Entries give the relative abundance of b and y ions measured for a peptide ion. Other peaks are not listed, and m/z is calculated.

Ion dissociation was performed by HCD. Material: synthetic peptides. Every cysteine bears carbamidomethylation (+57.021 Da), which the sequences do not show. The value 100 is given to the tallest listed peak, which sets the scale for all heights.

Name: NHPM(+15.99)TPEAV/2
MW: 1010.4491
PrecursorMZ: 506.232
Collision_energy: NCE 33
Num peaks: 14
118.0863 82 y1
189.1234 57 y2
248.6023 2 b4++
252.1091 28 b2
299.1261 5 b5++
349.1619 2 b3
412.1738 4 b7++
415.2187 6 y4
447.6924 3 b8++
496.1973 16 b4
597.2449 69 b5
760.3546 3 y7
823.3403 100 b7
894.3774 43 b8

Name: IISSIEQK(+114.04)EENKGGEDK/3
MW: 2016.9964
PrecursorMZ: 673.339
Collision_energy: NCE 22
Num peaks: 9
227.1754 11 b2
314.2074 1 b3
688.3260 2 y11++
752.8474 6 y12++
809.3893 3 y13++
852.9054 6 y14++
878.9392 1 b15++
896.4214 100 y15++
952.9634 8 y16++

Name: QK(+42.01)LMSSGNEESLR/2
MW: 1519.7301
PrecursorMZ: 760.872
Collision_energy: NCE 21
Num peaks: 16
175.1190 8 y1
299.1714 37 b2
375.2350 20 y3
412.2554 25 b3
504.2776 12 y4
543.2960 19 b4
555.2482 6 y10++
611.7902 12 y11++
633.3203 6 y5
696.8430 13 y12++
747.3632 5 y6
804.3846 39 y7
891.4166 58 y8
978.4487 100 y9
1109.4891 77 y10
1222.5732 63 y11

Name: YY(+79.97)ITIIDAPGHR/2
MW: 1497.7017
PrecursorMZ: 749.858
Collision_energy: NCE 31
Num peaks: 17
175.1190 9 y1
312.1779 2 y2
369.1993 2 y3
407.1003 100 b2
466.2521 32 y4
520.1843 37 b3
537.2892 69 y5
546.8116 2 y10++
621.2320 35 b4
652.3162 50 y6
734.3161 8 b5
765.4002 91 y7
847.4001 2 b6
878.4843 38 y8
979.5320 58 y9
1092.6160 34 y10
1335.6456 4 y11

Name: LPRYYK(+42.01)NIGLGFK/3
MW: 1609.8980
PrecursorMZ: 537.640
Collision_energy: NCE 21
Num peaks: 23
147.1128 3 y1
294.1812 1 y2
317.6998 4 y6++
351.2027 7 y3
374.7213 3 y7++
432.2423 36 b6++
459.7740 6 y8++
464.2867 6 y4
489.2638 45 b7++
521.3082 80 y5
545.8058 32 b8++
574.3166 7 b9++
630.8586 2 b10++
634.3923 18 y6
659.3693 1 b11++
693.3719 4 b5
700.8879 13 y11++
732.9036 2 b12++
748.4352 34 y7
749.4142 100 y12++
863.4774 6 b6
918.5407 2 y8
977.5203 17 b7

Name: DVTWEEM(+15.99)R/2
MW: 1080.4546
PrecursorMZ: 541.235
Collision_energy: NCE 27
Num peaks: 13
175.1190 5 y1
215.1026 59 b2
316.1503 31 b3
322.1544 10 y2
383.6631 16 y5++
434.1869 71 y6++
451.1969 25 y3
483.7211 2 y7++
502.2296 2 b4
580.2396 100 y4
631.2722 1 b5
766.3188 74 y5
867.3665 95 y6

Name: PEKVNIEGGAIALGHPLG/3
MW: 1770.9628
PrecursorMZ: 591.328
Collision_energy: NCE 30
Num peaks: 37
189.1234 5 y2
227.1026 7 b2
284.6581 1 b5++
286.1761 49 y3
332.6925 12 y7++
341.2001 6 b6++
355.1976 6 b3
389.2345 4 y8++
405.7214 12 b7++
423.2350 9 y4
434.2322 6 b8++
454.2660 5 b4
462.7429 7 b9++
480.2565 32 y5
498.2614 21 b10++
546.2958 4 y12++
554.8035 4 b11++
568.3090 12 b5
593.3406 44 y6
664.3777 100 y7
681.3930 13 b6
743.9042 4 b15++
773.4410 2 y16++
777.4617 27 y8
792.4307 2 b16++
810.4356 10 b7
837.9623 3 y17++
848.4988 4 y9
867.4570 6 b8
905.5203 7 y10
924.4785 6 b9
962.5418 27 y11
995.5156 41 b10
1091.5844 6 y12
1108.5997 4 b11
1179.6368 3 b12
1349.7423 2 b14

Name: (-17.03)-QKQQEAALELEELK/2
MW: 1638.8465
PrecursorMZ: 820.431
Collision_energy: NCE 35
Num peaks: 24
147.1128 75 y1
240.1343 100 b2
260.1969 100 y2
368.1928 92 b3
389.2395 54 y3
496.2514 65 b4
505.2511 9 b9++
518.2820 69 y4
625.2940 39 b5
631.3661 78 y5
696.3311 18 b6
760.4087 59 y6
767.3682 21 b7
873.4928 60 y7
880.4523 18 b8
944.5299 77 y8
1009.4949 25 b9
1015.5670 84 y9
1122.5790 7 b10
1144.6096 54 y10
1251.6216 6 b11
1272.6682 27 y11
1380.6642 5 b12
1400.7268 4 y12

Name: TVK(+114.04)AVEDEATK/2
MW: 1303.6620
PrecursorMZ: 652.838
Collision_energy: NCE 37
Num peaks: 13
147.1128 16 y1
201.1234 16 b2
248.1605 27 y2
319.1976 25 y3
443.2613 28 b3
448.2402 21 y4
514.2984 5 b4
552.7802 19 y9++
563.2672 22 y5
692.3098 39 y6
791.3781 63 y7
862.4153 100 y8
1104.5531 50 y9

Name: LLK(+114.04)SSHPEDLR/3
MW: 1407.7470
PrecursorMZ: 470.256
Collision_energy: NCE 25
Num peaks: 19
175.1190 1 y1
227.1754 12 b2
288.2030 39 y2
315.1663 24 y5++
383.6957 3 y6++
390.7218 4 b6++
403.2299 2 y3
427.2118 2 y7++
469.3133 7 b3
470.7278 20 y8++
532.2725 2 y4
561.2829 11 b9++
591.7968 100 y9++
629.3253 21 y5
648.3387 35 y10++
766.3842 1 y6
780.4363 4 b6
853.4163 1 y7
940.4483 2 y8

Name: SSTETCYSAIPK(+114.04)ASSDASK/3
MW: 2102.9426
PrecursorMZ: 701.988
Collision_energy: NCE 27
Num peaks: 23
147.1128 2 y1
175.0713 4 b2
234.1448 2 y2
305.1819 3 y3
405.1616 1 b4
502.7540 100 y9++
507.2409 1 y5
559.2960 6 y10++
594.2729 5 y6
665.3101 7 y7
719.8622 1 y13++
799.8776 2 y14++
850.4014 5 y15++
907.4479 2 y8
914.9227 2 y16++
965.4465 4 y17++
987.3724 3 b9
1004.5007 48 y9
1100.4564 2 b10
1117.5847 3 y10
1188.6219 1 y11
1275.6539 2 y12
1438.7173 1 y13

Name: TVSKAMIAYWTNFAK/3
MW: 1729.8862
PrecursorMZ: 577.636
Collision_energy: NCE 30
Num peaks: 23
147.1128 16 y1
183.1128 1 y3++
201.1234 29 b2
218.1499 7 y2
365.2183 10 y3
383.6978 5 y6++
401.7282 2 b8++
465.2294 8 y7++
479.2613 15 y4
487.2875 8 b5
580.3090 76 y5
618.3279 23 b6
731.4120 19 b7
765.8923 17 y13++
766.3882 100 y6
792.8976 2 b14++
802.4492 35 b8
929.4516 46 y7
965.5125 15 b9
1000.4887 24 y8
1113.5728 6 y9
1244.6133 3 y10
1315.6504 5 y11